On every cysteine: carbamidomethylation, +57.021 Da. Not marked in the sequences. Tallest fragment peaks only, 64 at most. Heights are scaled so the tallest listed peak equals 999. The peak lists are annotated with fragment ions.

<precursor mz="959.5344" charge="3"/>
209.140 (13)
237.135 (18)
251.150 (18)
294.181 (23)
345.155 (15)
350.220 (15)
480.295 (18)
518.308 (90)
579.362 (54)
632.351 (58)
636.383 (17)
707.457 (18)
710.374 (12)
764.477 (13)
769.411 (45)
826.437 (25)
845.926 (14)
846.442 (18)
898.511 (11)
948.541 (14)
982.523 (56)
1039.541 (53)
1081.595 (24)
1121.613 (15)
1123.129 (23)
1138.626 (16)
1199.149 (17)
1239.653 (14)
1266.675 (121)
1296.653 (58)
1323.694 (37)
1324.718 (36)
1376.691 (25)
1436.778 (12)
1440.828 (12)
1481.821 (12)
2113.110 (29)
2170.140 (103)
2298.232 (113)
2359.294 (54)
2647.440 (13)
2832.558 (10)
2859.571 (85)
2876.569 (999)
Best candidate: not identified
Precursor neutral mass: 2875.581 Da

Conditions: Sample source (organism): Nematostella vectensis. The protease used was trypsin. MS instrument: Q Exactive. Fragment peaks have been charge-reduced to 1+ wherever their charge could be determined.